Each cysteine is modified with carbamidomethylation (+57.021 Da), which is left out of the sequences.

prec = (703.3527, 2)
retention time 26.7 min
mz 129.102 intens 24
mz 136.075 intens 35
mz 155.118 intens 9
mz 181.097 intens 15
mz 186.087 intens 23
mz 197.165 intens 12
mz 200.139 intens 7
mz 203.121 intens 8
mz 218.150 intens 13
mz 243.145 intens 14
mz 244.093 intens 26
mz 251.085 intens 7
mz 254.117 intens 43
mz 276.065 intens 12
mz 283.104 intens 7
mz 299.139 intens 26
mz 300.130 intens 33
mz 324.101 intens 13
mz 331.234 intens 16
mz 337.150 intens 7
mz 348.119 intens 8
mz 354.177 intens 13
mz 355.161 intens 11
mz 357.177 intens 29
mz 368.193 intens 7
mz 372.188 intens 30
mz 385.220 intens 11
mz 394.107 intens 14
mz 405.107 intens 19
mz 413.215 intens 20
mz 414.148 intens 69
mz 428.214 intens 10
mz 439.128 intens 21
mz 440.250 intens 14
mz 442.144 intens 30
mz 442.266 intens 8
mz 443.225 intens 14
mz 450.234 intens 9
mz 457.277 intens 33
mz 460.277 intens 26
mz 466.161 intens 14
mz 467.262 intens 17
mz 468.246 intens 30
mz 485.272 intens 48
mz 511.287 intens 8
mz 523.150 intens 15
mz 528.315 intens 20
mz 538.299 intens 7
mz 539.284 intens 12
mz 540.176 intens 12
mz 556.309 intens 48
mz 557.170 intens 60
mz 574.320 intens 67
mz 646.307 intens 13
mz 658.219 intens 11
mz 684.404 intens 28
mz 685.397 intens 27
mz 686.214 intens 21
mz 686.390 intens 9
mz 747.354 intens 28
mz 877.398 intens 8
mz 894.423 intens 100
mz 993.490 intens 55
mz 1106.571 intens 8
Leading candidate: ANNLVFTYNHGR
P(correct): 0.99
Close rivals: none
Calculated monoisotopic mass: 1404.6898 Da
Matched intensity: 24%
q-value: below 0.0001
Neutral mass: 1404.691 Da
Fragment ions: 894.42: y7, 993.49: y8, 136.08: Imm-Y, 300.13: b3, 747.35: y6, 186.09: b2, 413.22: b4, 646.31: y5, 385.22: a4, 1106.57: y9, 877.40: y7-NH3, 283.10: b3-NH3

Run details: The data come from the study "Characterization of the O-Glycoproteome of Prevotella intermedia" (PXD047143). Sample origin: Prevotella intermedia ATCC 25611 = DSM 20706. Sample details: strain: ATCC 25611. Proteins were digested with trypsin. Measurements were performed with Orbitrap Fusion Lumos as the instrument.